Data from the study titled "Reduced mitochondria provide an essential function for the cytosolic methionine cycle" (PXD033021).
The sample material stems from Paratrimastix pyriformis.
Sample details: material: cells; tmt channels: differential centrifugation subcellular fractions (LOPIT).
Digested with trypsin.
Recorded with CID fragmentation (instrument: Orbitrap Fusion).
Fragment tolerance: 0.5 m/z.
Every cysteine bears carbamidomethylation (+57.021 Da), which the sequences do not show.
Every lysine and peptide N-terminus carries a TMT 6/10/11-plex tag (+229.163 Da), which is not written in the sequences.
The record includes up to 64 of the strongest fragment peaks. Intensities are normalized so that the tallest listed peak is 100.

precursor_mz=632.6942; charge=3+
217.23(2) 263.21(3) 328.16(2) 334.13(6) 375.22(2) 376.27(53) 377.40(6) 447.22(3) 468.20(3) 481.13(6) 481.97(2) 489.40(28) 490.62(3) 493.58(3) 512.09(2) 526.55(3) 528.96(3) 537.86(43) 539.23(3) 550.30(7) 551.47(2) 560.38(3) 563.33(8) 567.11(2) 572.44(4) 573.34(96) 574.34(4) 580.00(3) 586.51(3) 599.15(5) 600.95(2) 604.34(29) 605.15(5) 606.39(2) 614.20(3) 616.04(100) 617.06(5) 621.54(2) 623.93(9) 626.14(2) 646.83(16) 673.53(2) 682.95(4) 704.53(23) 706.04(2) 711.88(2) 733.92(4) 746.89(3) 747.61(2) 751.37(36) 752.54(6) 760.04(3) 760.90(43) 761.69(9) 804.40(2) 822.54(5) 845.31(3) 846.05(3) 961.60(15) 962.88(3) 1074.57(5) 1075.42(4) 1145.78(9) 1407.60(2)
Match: GYLPWDLAFDIK (firm)
Modifications: only the fixed ones
Elemental formula: C87[13C]8H140N16[15N]2O22
Bonds covered: 7 of 11
Organism: Paratrimastix pyriformis
Precursor neutral mass: 1895.061 Da
Specificity: one end was not made by the enzyme
Order taken from the database: G1-L3, P4-D6
Peaks accounted for: 376.27 [y1] | 377.40 [y1 13C] | 468.20 [y6^2] | 489.40 [y2] | 537.86 [b7^2] | 563.33 [b3] | 573.34 [b8^2] | 604.34 [y3] | 605.15 [y3 13C] | 646.83 [b9^2] | 704.53 [b10^2] | 751.37 [y4] | 752.54 [y4 13C] | 760.90 [b11^2] | 804.40 [y5-H2O] | 822.54 [y5] | 961.60 [b6] | 1074.57 [b7] | 1075.42 [b7 13C] | 1145.78 [b8] | 1407.60 [b10]